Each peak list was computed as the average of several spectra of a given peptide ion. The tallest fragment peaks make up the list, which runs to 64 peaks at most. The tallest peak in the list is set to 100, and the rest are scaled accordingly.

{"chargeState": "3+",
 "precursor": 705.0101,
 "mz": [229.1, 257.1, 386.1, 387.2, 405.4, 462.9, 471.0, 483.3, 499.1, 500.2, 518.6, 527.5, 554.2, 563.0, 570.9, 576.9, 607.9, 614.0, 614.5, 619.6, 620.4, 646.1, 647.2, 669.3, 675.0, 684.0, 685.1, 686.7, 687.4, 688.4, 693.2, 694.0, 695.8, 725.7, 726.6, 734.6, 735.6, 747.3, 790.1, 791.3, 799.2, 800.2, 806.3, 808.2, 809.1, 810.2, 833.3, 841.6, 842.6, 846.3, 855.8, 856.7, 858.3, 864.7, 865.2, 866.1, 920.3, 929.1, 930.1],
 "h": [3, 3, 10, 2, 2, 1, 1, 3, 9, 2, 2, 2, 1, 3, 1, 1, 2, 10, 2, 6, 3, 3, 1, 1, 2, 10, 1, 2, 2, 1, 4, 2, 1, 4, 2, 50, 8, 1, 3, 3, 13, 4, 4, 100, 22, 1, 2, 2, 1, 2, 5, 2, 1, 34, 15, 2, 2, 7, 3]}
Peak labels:
229.1	a2
386.1	b3
387.2	b3 iso1
499.1	b4
500.2	b4 iso1
527.5	y8^2
563.0	y9^2
646.1	b5
647.2	b5 iso1
684.0	y11^2
734.6	y12^2
799.2	y13-H2O^2 or y13-NH3^2
808.2	y13^2
864.7	y14^2
929.1	y15^2
ID: C(pyrocam)LELFTELAEDKENYKK (prob. 99%)
Modified residues: cyclised carbamidomethylation on C1 | Calculated monoisotopic mass: 2112.0085 Da | Cleavages seen: 7 of 16 | Protein: Heat shock protein HSP 90-alpha (Hsp90aa1, P82995) | Position in protein: 421-437

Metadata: Biological source: Rattus norvegicus. Fragmentation | CID. The fragment scans are low resolution (about ±0.5 m/z).